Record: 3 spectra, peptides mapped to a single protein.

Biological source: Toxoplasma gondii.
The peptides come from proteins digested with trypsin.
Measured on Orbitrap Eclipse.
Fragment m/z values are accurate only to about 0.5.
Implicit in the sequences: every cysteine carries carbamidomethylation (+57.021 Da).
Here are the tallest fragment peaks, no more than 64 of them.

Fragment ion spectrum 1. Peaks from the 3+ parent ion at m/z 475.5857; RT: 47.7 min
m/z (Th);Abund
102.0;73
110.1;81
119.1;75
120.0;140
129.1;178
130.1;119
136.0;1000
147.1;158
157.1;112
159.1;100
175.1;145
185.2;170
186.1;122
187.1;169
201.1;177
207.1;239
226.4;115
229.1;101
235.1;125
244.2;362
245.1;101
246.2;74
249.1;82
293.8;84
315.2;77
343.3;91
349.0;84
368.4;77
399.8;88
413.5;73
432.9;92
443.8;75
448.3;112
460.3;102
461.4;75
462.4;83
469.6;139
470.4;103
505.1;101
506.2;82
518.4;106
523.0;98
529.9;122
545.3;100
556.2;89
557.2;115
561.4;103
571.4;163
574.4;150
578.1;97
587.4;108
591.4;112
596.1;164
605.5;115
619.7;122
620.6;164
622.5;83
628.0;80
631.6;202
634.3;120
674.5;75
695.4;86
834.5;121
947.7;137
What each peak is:
mz,ion
147.1,y1
244.2,y2
834.5,y7
947.7,y8
596.1,y10++
631.6,y11++
235.1,b2
129.1,y1-H2O
207.1,a2
591.4,y5 or b10++
120.0,imm F
136.0,imm Y
Assignment: YANELDKFVTPK
ID confidence: 99%
Not ruled out: -

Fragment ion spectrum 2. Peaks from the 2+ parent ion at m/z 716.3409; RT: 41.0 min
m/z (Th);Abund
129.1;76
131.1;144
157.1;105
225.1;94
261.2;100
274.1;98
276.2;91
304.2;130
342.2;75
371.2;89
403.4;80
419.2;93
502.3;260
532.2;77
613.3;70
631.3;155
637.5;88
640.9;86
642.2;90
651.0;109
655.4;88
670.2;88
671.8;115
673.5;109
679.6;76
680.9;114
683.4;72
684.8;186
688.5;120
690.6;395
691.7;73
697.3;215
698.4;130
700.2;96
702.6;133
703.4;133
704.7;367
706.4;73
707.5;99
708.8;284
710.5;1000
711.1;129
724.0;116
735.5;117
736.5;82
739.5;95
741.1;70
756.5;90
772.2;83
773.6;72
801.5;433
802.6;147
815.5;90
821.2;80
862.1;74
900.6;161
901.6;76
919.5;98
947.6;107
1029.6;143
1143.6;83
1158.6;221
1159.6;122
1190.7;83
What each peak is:
mz,ion
276.2,y2
502.3,y4
801.5,y7
900.6,y8
1029.6,y9
1158.6,y10
274.1,b2
403.4,b3
532.2,b4
688.5,b6
613.3,b5-H2O
773.6,a7
631.3,y5 or b5
707.5,precursor-H2O++
802.6,y7 isotope
901.6,y8 isotope
1159.6,y10 isotope
Assignment: LCEEVGIEPETR
ID confidence: 99%
Not ruled out: -

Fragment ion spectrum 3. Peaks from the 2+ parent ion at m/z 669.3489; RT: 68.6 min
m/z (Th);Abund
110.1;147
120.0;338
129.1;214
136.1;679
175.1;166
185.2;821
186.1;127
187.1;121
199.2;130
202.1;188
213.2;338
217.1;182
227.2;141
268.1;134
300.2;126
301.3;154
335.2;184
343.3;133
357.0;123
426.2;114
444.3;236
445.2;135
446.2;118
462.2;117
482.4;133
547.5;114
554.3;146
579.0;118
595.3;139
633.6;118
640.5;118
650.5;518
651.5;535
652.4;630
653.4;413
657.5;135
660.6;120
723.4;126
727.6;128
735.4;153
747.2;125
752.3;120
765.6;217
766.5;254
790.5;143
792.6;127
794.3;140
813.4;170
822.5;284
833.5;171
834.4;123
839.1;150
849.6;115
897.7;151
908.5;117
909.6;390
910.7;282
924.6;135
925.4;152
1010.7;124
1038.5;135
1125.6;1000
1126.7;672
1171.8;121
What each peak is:
mz,ion
175.1,y1
335.2,y2
595.3,y4
652.4,y5
765.6,y6
822.5,y7
909.6,y8
1038.5,y9
1125.6,y10
213.2,b2
300.2,b3
185.2,a2
660.6,precursor-H2O++
120.0,imm F
910.7,y8 isotope
1126.7,y10 isotope
Assignment: LVSESGLGFLCR
ID confidence: 99%
Not ruled out: -

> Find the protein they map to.
histone acetyltransferase (GCN5B, S8F3V2).

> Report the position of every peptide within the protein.
LCEEVGIEPETR (578-589), LVSESGLGFLCR (607-618), YANELDKFVTPK (973-984).

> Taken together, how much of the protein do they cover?
The peptides include 36 of the 1032 residues of the protein (3%).